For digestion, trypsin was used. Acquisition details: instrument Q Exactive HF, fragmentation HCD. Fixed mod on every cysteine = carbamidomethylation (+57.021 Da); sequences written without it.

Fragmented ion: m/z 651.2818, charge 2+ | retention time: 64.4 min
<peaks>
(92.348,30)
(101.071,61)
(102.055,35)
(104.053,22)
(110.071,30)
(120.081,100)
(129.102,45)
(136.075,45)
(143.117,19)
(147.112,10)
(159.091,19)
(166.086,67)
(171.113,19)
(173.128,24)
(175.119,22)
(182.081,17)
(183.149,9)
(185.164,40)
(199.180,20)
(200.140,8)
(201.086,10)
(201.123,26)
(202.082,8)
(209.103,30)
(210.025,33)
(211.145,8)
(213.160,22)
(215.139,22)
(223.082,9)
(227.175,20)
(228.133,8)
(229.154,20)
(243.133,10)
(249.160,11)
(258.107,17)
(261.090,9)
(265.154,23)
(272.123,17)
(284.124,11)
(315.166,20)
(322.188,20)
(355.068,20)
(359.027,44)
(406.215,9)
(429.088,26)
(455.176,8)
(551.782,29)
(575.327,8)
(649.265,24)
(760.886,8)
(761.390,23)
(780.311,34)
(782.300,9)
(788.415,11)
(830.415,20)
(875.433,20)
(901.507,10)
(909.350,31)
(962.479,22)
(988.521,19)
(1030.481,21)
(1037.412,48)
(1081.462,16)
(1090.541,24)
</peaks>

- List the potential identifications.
  KMEMEMEQVF, probability 99%

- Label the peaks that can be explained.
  {"101.07": "Imm-Q", "102.06": "Imm-E", "104.05": "Imm-M", "120.08": "Imm-F", "166.09": "y1", "265.15": "y2", "455.18": "b7(2+)", "649.27": "b5", "780.31": "b6", "909.35": "b7", "1037.41": "b8"}

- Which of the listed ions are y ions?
  y1 and y2.

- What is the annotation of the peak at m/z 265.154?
  mz=265.154; ion=y2; description=the last 2 residues (VF), charge 1+

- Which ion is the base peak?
  Peak at m/z 120.081, assigned Imm-F: the immonium ion of phenylalanine.

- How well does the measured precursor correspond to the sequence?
  m/z calculated: 651.2824. Resulting error: -0.9 ppm.